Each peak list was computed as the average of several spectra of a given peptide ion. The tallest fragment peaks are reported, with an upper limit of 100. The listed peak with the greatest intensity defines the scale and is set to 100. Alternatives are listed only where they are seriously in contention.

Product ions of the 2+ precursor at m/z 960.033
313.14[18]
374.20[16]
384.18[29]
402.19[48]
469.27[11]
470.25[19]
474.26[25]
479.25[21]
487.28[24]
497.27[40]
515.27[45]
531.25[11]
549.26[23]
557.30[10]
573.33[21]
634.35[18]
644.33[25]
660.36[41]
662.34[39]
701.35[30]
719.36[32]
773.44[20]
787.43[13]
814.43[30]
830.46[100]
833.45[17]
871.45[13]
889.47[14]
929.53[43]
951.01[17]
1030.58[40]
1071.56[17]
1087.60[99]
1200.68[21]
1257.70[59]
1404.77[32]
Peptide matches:
1. GSSVAIFGLGTVGLSVAQGAK [99%]
Molecular formula: C85H143N23O27
Calculated monoisotopic mass: 1918.0524 Da
Share of listed intensity explained: 88%
Cleavages seen: 12 of 20
Peaks accounted for: y9 = 830.46, y12 = 1087.60, y14 = 1257.70, b5 = 402.19, b6 = 515.27, y10 = 929.53, y7 = 660.36, y11 = 1030.58, b6-H2O = 497.27, b7 = 662.34, y15 = 1404.77, b8 = 719.36, b8-H2O = 701.35, b9-H2O = 814.43, b5-H2O = 384.18, y5 = 474.26, b7-H2O = 644.33, a6 = 487.28, y13 = 1200.68, y6 = 573.33, y8 = 773.44, a7 = 634.35, b4-H2O = 313.14, b12-H2O = 1071.56, parent-H2O²⁺ = 951.01, a5 = 374.20, b10 = 889.47, b10-H2O = 871.45

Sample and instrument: In terms of species, the sample is from Zea mays. Fragmentation mode: CID.